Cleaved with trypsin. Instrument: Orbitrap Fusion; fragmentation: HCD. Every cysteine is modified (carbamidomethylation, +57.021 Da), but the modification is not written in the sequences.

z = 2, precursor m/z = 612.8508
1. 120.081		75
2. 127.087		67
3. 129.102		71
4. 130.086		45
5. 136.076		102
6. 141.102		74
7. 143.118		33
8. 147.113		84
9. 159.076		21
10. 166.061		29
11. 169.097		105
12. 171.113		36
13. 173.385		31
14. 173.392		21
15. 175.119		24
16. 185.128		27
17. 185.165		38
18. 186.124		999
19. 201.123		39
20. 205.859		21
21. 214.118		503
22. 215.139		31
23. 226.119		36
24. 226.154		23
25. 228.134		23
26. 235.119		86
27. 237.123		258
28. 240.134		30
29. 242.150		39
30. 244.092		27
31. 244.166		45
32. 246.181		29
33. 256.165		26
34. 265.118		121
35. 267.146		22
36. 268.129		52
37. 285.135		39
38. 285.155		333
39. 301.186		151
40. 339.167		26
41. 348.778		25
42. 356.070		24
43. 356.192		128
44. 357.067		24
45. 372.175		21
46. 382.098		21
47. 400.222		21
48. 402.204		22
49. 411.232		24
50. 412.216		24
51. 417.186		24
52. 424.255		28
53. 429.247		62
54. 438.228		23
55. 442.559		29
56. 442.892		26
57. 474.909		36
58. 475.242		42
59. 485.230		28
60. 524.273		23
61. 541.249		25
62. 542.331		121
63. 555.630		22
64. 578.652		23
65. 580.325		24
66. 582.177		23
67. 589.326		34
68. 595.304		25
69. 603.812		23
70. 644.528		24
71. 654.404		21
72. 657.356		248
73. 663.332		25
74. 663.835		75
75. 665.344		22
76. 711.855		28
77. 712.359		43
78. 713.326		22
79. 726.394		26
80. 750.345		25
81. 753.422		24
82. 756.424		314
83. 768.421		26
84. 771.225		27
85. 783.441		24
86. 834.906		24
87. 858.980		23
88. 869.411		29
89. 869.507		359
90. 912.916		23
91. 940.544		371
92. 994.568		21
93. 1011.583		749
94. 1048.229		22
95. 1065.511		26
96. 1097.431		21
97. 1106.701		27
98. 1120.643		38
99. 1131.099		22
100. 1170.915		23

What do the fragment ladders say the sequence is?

The precursor sits at m/z 612.8508 with charge 2+, so the neutral mass is 1223.687 Da.

y series, reading in from the C-terminus, initial value water plus a proton (19.018):
y1 147.113: +128.095 = K
y2 244.166: +97.053 = P
y3 301.186: +57.020 = G
y4 429.247: +128.061 = Q
y5 542.331: +113.084 = L/I
y6 657.356: +115.025 = D
y7 756.424: +99.068 = V
y8 869.507: +113.083 = L/I
y9 940.544: +71.037 = A
y10 1011.583: +71.039 = A
Intact peptide (MH+) less the final y ion: 213.11 = tentatively G + R, or N + V, order unknown

In the b series, reading runs from the N-terminus and begins at a proton (1.007):
b2 214.118: +213.111 = tentatively G + R, or N + V, order unknown
b3 285.155: +71.037 = A
b4 356.192: +71.037 = A

That gives [213.111 Da]AALVDLQGPK; these steps do not settle the rest. Each L may be isoleucine.

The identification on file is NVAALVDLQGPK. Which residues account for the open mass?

Gap 213.111 -> NV (213.111)
The whole peptide comes to 1223.687 Da, against 1223.687 measured.

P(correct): 0.99
Ion assignments:
186.124	a2
1011.583	y10
214.118	b2
940.544	y9
869.507	y8
285.155	b3
756.424	y7
657.356	y6
301.186	y3
356.192	b4
542.331	y5
147.113	y1
129.102	y1-H2O
429.247	y4
268.129	b3-NH3
130.086	y1-NH3
244.166	y2
242.150	LQ internal
171.113	VA internal
143.118	VA-CO internal
185.128	AL internal
339.167	b4-NH3
256.165	AAL internal
411.232	y4-H2O
412.216	y4-NH3
226.154	y2-H2O
267.146	b3-H2O